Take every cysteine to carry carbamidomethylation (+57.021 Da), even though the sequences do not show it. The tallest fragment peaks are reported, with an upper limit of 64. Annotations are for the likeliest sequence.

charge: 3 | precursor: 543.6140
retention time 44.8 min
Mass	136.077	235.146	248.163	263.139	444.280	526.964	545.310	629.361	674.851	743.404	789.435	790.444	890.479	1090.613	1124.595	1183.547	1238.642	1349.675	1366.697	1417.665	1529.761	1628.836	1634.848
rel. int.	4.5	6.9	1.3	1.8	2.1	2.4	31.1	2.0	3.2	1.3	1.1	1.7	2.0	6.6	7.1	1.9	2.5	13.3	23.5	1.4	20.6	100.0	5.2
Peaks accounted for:
1628.836 p
1366.697 y12
1529.761 y13
1349.675 y12-NH3
1124.595 y10
235.146 a2
136.077 imm(Y)
674.851 y12-H2O 2+
1238.642 y11
890.479 y8
263.139 b2
248.163 y2
789.435 y7
Possible identities:
* VYQNPHTGELIETK (near certain, 99%)
Molecular formula: C72H113N19O24
Theoretical neutral mass: 1627.8206 Da
Backbone bonds with an ion: 7 of 13
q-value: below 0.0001

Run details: Species: Pseudomonas fluorescens. Conditions of this sample: material: cells; medium: BHI broth; time: 24 h growth; extract: whole-cell lysate, tryptic digest. Peptides were generated by digestion with trypsin. Tandem mass spectra were obtained on TripleTOF 6600.